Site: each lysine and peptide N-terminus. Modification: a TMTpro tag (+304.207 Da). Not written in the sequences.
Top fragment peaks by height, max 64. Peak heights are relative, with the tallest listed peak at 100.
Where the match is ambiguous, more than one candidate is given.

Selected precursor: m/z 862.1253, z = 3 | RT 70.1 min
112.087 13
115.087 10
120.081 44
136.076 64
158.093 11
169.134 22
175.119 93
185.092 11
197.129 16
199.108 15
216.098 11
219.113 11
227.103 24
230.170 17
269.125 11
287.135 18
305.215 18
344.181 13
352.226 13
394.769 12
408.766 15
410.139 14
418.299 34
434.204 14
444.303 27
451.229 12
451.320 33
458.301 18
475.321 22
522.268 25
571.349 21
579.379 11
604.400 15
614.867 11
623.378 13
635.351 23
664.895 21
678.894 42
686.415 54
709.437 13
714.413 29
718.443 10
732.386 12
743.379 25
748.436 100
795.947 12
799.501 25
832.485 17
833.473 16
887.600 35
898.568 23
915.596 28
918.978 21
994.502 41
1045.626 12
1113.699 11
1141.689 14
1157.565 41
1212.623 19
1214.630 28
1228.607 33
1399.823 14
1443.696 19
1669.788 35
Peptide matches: {"IRELVPESQAYMDLLAFER": "99%"}
Modified residues: only the fixed ones | Elemental formula: C110[13C]7H187N27[15N]2O34S | Calculated mass: 2583.3691 Da | Matched intensity: 75%
Ion assignments: y1 at 175.119 | y3 at 451.229 | y4 at 522.268 | y5 at 635.351 | y6 at 748.436 | y8 at 994.502 | y9 at 1157.565 | y10 at 1228.607 | y12 at 1443.696 | y14 at 1669.788 | b1 at 418.299 | b3++ at 352.226 | b4++ at 408.766 | b5 at 915.596 | b5++ at 458.301 | b7 at 1141.689 | b7++ at 571.349 | b8++ at 614.867 | b9++ at 678.894 | b10++ at 714.413 | b11++ at 795.947 | b13++ at 918.978 | y1-NH3 at 158.093 | y2-NH3 at 287.135 | y3-NH3 at 434.204 | b3-NH3 at 686.415 | b4-NH3 at 799.501 | b5-NH3 at 898.568 | a5 at 887.600 | a7 at 1113.699 | int(VP-CO) at 169.134 | int(VP) at 197.129 | int(PE-CO) at 199.108 | int(SQ) at 216.098 | int(AF) at 219.113 | int(PE) at 227.103 | int(YMD) at 410.139 | imm R-NH3 at 112.087 | imm F at 120.081 | imm Y at 136.076 | intact tag at 305.215

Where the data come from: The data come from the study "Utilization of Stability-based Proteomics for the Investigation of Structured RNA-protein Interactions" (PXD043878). Source organism: Homo sapiens. Conditions of this sample: strain: LNCaP; material: nuclear lysate. Digest: trypsin. The mass spectrometer used was Orbitrap Exploris 480, with HCD as the fragmentation method.